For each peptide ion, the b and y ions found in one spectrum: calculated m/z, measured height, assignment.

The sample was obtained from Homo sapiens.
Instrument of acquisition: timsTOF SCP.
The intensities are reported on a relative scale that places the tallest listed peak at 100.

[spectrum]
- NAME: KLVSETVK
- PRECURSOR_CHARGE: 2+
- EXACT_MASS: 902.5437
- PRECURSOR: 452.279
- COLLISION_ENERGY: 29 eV
n  M/Z  norm. int.  ion
1  662.3719  100  y(6)
2  347.2289  96  y(3)
3  757.4454  87  b(7)
4  775.4560  73  y(7)
5  563.3035  71  y(5)
6  246.1812  69  y(2)
7  557.3293  68  b(5)
8  341.2547  55  b(3)
9  658.3770  51  b(6)
10  476.2715  40  y(4)

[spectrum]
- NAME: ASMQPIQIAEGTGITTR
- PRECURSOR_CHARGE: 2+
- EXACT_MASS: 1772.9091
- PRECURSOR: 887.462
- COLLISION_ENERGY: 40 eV
n  M/Z  norm. int.  ion
1  515.2283  100  b(5)
2  1018.5527  90  y(10)
3  756.3709  88  b(7)
4  1356.7482  81  y(13)
5  547.3198  79  y(5)
6  1146.6113  79  y(11)
7  940.4921  78  b(9)
8  276.1666  76  y(2)
9  377.2143  72  y(3)
10  290.1169  69  b(3)
11  905.4687  64  y(9)
12  705.3890  60  y(7)
13  628.3123  58  b(6)
14  834.4316  57  y(8)
15  869.4550  54  b(8)
16  490.2984  46  y(4)
17  648.3675  46  y(6)
18  418.1755  45  b(4)

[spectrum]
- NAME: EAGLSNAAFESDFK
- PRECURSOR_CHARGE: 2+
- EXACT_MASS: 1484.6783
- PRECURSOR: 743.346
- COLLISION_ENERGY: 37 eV
n  M/Z  norm. int.  ion
1  843.3883  100  y(7)
2  643.3046  77  b(7)
3  772.3512  69  y(6)
4  1077.4847  69  b(11)
5  1028.4684  68  y(9)
6  914.4254  40  y(8)
7  496.2402  22  y(4)
8  625.2828  19  y(5)
9  1115.5004  8  y(10)

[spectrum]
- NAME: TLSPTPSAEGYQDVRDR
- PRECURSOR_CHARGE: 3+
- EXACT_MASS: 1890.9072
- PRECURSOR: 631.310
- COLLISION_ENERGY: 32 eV
n  M/Z  norm. int.  ion
1  795.8790  100  y(14)^2+
2  696.8287  87  y(12)^2+
3  648.3024  56  y(11)^2+
4  839.3950  53  y(15)^2+
5  569.2678  45  y(9)^2+
6  500.2715  33  b(5)
7  302.1711  31  b(3)
8  747.3526  31  y(13)^2+
9  788.4009  18  y(6)
10  684.3563  5  b(7)

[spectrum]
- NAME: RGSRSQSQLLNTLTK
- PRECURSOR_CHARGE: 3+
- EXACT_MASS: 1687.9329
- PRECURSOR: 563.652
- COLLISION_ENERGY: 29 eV
n  M/Z  norm. int.  ion
1  721.3972  100  b(13)^2+
2  248.1605  97  y(2)
3  444.2257  97  b(8)^2+
4  462.2922  87  y(4)
5  557.3098  85  b(10)^2+
6  664.8551  83  b(12)^2+
7  614.3312  79  b(11)^2+
8  361.2445  58  y(3)
9  759.3856  56  b(7)
10  930.5619  51  y(8)
11  576.3351  36  y(5)
12  500.7678  30  b(9)^2+
13  771.9210  7  b(14)^2+

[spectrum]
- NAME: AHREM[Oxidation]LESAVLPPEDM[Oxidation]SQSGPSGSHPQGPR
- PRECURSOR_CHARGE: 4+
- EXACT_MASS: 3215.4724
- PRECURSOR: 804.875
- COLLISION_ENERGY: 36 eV
n  M/Z  norm. int.  ion
1  570.7770  100  b(10)^2+
2  1038.9738  98  y(20)^2+
3  521.2427  89  b(9)^2+
4  982.4318  85  y(19)^2+
5  538.7653  84  y(11)^2+
6  627.3190  83  b(11)^2+
7  933.9054  75  y(18)^2+
8  820.8577  74  y(16)^2+
9  675.8453  67  b(12)^2+
10  554.3045  66  y(5)
11  494.2470  52  b(4)
12  485.7242  17  b(8)^2+

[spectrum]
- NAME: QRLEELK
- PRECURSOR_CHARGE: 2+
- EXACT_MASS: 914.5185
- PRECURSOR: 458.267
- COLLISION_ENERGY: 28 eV
n  M/Z  norm. int.  ion
1  656.3362  100  b(5)
2  518.2820  68  y(4)
3  769.4203  55  b(6)
4  631.3661  53  y(5)
5  389.2395  51  y(3)
6  285.1670  44  b(2)
7  260.1969  42  y(2)
8  398.2510  31  b(3)
9  527.2936  10  b(4)

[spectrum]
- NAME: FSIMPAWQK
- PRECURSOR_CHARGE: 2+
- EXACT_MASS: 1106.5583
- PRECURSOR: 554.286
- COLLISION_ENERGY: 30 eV
n  M/Z  norm. int.  ion
1  760.3810  100  y(6)
2  629.3406  92  y(5)
3  461.2507  89  y(3)
4  479.2323  87  b(4)
5  873.4651  76  y(7)

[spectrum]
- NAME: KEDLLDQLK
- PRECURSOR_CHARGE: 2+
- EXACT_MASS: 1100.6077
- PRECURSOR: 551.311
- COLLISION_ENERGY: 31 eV
n  M/Z  norm. int.  ion
1  844.4775  100  y(7)
2  955.5095  98  b(8)
3  388.2554  95  y(3)
4  503.2824  85  y(4)
5  973.5201  85  y(8)
6  373.1718  83  b(3)
7  599.3399  82  b(5)
8  714.3668  53  b(6)
9  842.4254  24  b(7)
10  616.3665  9  y(5)
11  729.4505  9  y(6)

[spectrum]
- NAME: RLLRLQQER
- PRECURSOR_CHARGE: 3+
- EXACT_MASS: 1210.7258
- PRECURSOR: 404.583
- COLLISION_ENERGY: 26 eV
n  M/Z  norm. int.  ion
1  560.2787  100  y(4)
2  528.3196  97  y(8)^2+
3  390.7638  95  b(6)^2+
4  471.7776  88  y(7)^2+
5  383.2765  85  b(3)
6  326.7345  84  b(5)^2+
7  415.2356  76  y(6)^2+
8  432.2201  61  y(3)
9  280.6430  57  y(4)^2+
10  454.7931  56  b(7)^2+
11  304.1616  55  y(2)
12  519.3143  51  b(8)^2+
13  270.1924  37  b(2)
14  652.4617  31  b(5)
15  673.3628  30  y(5)
16  539.3776  5  b(4)

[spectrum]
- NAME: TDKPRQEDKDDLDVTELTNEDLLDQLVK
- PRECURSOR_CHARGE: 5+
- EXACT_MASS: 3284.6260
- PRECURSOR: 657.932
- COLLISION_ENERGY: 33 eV
n  M/Z  norm. int.  ion
1  999.9844  100  b(17)^2+
2  602.3508  78  y(5)
3  778.8630  66  b(13)^2+
4  715.4349  59  y(6)
5  1464.1913  58  b(25)^2+
6  943.4423  52  b(16)^2+
7  1050.5082  52  b(18)^2+
8  878.9210  46  b(15)^2+
9  828.5189  33  y(7)
10  943.5459  31  y(8)
11  970.4589  12  b(8)
12  359.2653  5  y(3)

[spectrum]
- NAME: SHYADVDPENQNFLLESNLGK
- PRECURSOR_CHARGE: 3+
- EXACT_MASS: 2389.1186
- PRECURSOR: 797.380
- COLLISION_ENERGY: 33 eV
n  M/Z  norm. int.  ion
1  760.4199  100  y(7)
2  685.7840  86  b(12)^2+
3  788.3210  68  b(7)
4  647.3359  63  y(6)
5  759.3182  58  b(13)^2+
6  872.4023  42  b(15)^2+
7  873.5040  38  y(8)
8  431.2613  36  y(4)
9  673.2940  34  b(6)
10  564.7333  33  b(10)^2+
11  628.7626  33  b(11)^2+
12  1014.4163  33  b(9)
13  443.1905  29  b(8)^2+
14  518.2933  29  y(5)
15  317.2183  27  y(3)
16  380.7136  26  y(7)^2+
17  801.9097  25  y(14)^2+
18  815.8602  22  b(14)^2+
19  459.1987  22  b(4)
20  1134.6154  21  y(10)
21  394.6641  20  b(7)^2+
22  437.2556  20  y(8)^2+
23  510.7899  19  y(9)^2+
24  859.4232  17  y(15)^2+
25  688.8621  17  y(12)^2+
26  567.8113  13  y(10)^2+
27  631.8406  12  y(11)^2+
28  507.7118  12  b(9)^2+
29  1020.5724  11  y(9)
30  936.9236  11  b(16)^2+
31  225.0982  10  b(2)
32  885.3737  10  b(8)
33  1094.0031  10  b(19)^2+
34  1083.5211  10  y(19)^2+
35  980.4396  10  b(17)^2+
36  1376.7168  9  y(12)
37  1128.4592  9  b(10)
38  1256.5178  9  b(11)
39  388.1616  8  b(3)
40  1001.9894  8  y(18)^2+
41  574.2256  7  b(5)
42  1517.6292  6  b(13)
43  1370.5608  6  b(12)
44  1262.6740  3  y(11)

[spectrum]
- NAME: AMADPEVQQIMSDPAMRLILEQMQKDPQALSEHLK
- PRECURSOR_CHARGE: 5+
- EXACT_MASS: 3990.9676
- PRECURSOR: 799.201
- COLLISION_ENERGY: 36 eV
n  M/Z  norm. int.  ion
1  891.4462  100  y(15)^2+
2  714.3127  81  b(7)
3  389.1489  78  b(4)
4  615.2443  47  b(6)
5  613.3304  39  y(5)
6  797.4516  34  y(7)
7  970.4299  31  b(9)
8  1022.5629  21  y(9)

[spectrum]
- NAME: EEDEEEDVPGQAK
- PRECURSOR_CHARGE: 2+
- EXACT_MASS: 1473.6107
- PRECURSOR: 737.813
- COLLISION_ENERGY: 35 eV
n  M/Z  norm. int.  ion
1  500.2827  100  y(5)
2  843.4207  24  y(8)
3  403.2299  19  y(4)
4  259.0925  18  b(2)
5  714.3781  18  y(7)
6  599.3511  16  y(6)
7  374.1194  15  b(3)
8  1101.5059  15  y(10)
9  1072.3953  13  b(9)
10  632.2046  12  b(5)
11  876.2741  12  b(7)
12  761.2472  12  b(6)
13  972.4633  11  y(9)
14  503.1620  8  b(4)
15  346.2085  8  y(3)
16  975.3425  8  b(8)
17  1216.5328  5  y(11)